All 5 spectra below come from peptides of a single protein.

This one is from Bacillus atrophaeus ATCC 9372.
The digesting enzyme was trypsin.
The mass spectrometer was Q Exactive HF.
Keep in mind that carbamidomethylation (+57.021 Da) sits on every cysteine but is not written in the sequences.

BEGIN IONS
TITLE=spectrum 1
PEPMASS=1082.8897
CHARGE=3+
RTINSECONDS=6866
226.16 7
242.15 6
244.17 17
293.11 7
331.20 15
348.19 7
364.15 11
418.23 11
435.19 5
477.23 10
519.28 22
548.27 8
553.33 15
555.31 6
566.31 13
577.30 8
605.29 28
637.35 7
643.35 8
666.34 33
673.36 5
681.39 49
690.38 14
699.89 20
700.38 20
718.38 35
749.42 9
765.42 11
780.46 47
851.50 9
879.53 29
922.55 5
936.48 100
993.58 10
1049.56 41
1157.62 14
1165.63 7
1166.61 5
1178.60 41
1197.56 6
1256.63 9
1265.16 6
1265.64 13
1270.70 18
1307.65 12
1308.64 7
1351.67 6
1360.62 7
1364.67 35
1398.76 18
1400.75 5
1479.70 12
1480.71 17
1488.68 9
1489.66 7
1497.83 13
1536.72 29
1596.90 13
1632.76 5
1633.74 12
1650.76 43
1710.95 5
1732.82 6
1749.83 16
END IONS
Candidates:
1. LAYEAGIPKDVLQVVNGDGEEIGNVFTSSPK: 0.99
Fragment assignments: 936.48 = y9; 681.39 = int PKDVLQ; 1650.76 = y16; 1178.60 = y11; 1049.56 = y10; 718.38 = b7; 1364.67 = y13; 666.34 = y6; 1536.72 = y15; 605.29 = b6; 519.28 = y5; 700.38 = b13^2+ M+1; 699.89 = b13^2+; 1398.76 = b13; 1270.70 = b12; 244.17 = y2; 1480.71 = y14 M+1; 1749.83 = y17; 331.20 = y3; 553.33 = int PKDVL; 690.38 = a7; 1157.62 = b11; 1497.83 = b14; 1596.90 = b15; 1307.65 = y12; 1633.74 = y16-NH3; 1479.70 = y14; 765.42 = y7; 364.15 = int AYE; 418.23 = y4; 477.23 = b4; 749.42 = b14^2+; 1256.63 = y24-NH3^2+; 577.30 = a6; 548.27 = b5; 293.11 = int YE; 348.19 = b3; 226.16 = y2-H2O; 242.15 = int LQ; 1732.82 = y17-NH3; 435.19 = int AYEA; 1710.95 = b16; 1632.76 = y16-H2O
Likely co-fragmented peptide: ALSPQQAIVLAGQNNAAIQYDETSQAPFFR, charge 3, m/z 1083.55; its peaks: 566.31 = y4; 1197.56 = y10; 1360.62 = y11; 1488.68 = y12

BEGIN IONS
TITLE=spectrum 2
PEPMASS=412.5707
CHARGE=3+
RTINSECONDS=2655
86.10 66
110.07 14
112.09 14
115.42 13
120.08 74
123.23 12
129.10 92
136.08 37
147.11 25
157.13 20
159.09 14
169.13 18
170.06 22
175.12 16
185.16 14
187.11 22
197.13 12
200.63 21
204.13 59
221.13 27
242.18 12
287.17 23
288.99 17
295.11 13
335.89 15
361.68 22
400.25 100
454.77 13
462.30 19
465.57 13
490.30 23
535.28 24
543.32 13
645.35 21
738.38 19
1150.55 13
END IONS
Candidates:
1. KITFTGSTPVGK: 0.99
Fragment assignments: 400.25 = y4; 129.10 = y1-H2O; 120.08 = immonium F; 86.10 = immonium L/I; 204.13 = y2; 147.11 = y1; 287.17 = b5-H2O^2+; 490.30 = b4; 187.11 = y2-NH3; 645.35 = y7; 200.63 = y4^2+; 462.30 = a4; 242.18 = b2

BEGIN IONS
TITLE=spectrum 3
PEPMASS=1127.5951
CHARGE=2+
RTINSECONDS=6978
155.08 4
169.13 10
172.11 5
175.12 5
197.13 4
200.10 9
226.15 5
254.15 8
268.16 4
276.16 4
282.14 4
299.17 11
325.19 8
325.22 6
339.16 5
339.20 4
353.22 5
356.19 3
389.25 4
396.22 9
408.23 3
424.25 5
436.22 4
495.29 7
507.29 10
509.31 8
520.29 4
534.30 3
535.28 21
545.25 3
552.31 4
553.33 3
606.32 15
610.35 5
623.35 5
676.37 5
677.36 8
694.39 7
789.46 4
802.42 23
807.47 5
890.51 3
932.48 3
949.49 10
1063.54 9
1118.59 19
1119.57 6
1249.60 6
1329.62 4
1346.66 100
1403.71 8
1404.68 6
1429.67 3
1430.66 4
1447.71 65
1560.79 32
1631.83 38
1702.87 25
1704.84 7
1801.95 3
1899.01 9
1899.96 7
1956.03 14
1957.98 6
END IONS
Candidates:
1. QAVGPVAAITPWNFPNAMITR: 0.99
Fragment assignments: 1346.66 = y11; 1447.71 = y12; 1631.83 = y14; 1560.79 = y13; 1702.87 = y15; 802.42 = y7; 535.28 = b6-NH3; 1118.59 = precursor-H2O^2+; 606.32 = b7-NH3; 299.17 = b3; 949.49 = y8; 169.13 = int PV-CO; 200.10 = b2; 1063.54 = y9; 325.19 = int AVGP; 254.15 = int VGP; 677.36 = b8-NH3; 694.39 = b8; 1249.60 = y10; 807.47 = b9; 175.12 = y1; 676.37 = b8-H2O; 353.22 = int VGPV; 623.35 = b7; 172.11 = a2; 339.16 = b4-NH3; 197.13 = int PV; 389.25 = y3; 268.16 = int PVA; 155.08 = int GP; 436.22 = b5-NH3; 520.29 = y4; 339.20 = int PVAA; 552.31 = b6; 789.46 = b9-H2O; 282.14 = b3-NH3; 276.16 = y2; 890.51 = b10-H2O; 1801.95 = y16; 545.25 = int PWNF; 534.30 = b6-H2O; 356.19 = b4

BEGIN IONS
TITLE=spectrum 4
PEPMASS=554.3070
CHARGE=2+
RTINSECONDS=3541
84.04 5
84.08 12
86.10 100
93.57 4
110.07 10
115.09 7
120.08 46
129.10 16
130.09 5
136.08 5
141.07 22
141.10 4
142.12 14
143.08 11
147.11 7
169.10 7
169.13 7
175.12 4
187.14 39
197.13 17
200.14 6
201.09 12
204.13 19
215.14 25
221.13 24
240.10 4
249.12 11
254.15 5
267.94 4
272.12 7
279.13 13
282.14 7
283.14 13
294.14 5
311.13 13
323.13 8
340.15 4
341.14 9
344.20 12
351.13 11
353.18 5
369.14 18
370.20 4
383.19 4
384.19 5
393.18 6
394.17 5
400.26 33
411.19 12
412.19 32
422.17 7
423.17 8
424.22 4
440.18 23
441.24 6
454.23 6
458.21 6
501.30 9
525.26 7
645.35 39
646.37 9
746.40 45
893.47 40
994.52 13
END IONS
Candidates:
1. ITFTGSTPVGK: 0.99
Fragment assignments: 86.10 = immonium L/I; 120.08 = immonium F; 746.40 = y8; 893.47 = y9; 187.14 = a2; 645.35 = y7; 400.26 = y4; 215.14 = b2; 221.13 = int TF-CO; 204.13 = y2; 197.13 = b2-H2O; 129.10 = y1-H2O; 994.52 = y10; 84.08 = immonium K-NH3; 344.20 = b3-H2O; 249.12 = int TF; 501.30 = y5; 147.11 = y1; 393.18 = int FTGS; 130.09 = y1-NH3; 254.15 = int PVG

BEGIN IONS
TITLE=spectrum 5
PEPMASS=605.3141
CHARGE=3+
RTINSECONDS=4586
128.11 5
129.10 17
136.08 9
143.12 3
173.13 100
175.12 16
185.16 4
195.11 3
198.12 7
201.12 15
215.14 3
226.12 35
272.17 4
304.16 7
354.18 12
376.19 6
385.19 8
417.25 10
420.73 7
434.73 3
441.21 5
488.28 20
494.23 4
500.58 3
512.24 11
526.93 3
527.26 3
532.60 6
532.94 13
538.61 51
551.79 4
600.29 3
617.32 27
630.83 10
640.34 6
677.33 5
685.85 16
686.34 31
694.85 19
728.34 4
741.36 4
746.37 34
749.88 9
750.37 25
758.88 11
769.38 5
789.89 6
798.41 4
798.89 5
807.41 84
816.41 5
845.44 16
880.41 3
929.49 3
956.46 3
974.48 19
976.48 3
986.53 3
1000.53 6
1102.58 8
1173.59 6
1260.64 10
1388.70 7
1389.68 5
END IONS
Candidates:
1. SIPQQSAKEVEEAIER: 0.99
Fragment assignments: 173.13 = a2; 807.41 = y14^2+; 538.61 = y14^3+; 226.12 = int PQ; 746.37 = y6; 686.34 = y12-NH3^2+; 617.32 = y5; 750.37 = y13-NH3^2+; 488.28 = y4; 694.85 = y12^2+; 974.48 = y8; 175.12 = y1; 845.44 = y7; 685.85 = y12-H2O^2+; 201.12 = b2; 354.18 = int PQQ; 758.88 = y13^2+; 512.24 = int PQQSA; 1260.64 = y11; 630.83 = y11^2+; 417.25 = y3; 749.88 = y13-H2O^2+; 1102.58 = y9; 198.12 = int PQ-CO; 1388.70 = y12; 420.73 = b8^2+; 304.16 = y2; 1173.59 = y10; 640.34 = int PQQSAK; 798.89 = y14-NH3^2+; 441.21 = int PQQS; 551.79 = y9^2+; 798.41 = y14-H2O^2+; 956.46 = y8-H2O; 600.29 = y5-NH3

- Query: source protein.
  Aldehyde dehydrogenase (BATR1942_20665, A0ABN3ZJD4).

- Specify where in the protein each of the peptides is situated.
  SIPQQSAKEVEEAIER (18-33), QAVGPVAAITPWNFPNAMITR (122-142), LAYEAGIPKDVLQVVNGDGEEIGNVFTSSPK (172-202), KITFTGSTPVGK (205-216), ITFTGSTPVGK (206-216).

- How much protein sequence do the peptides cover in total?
  80 of its 462 residues (17%).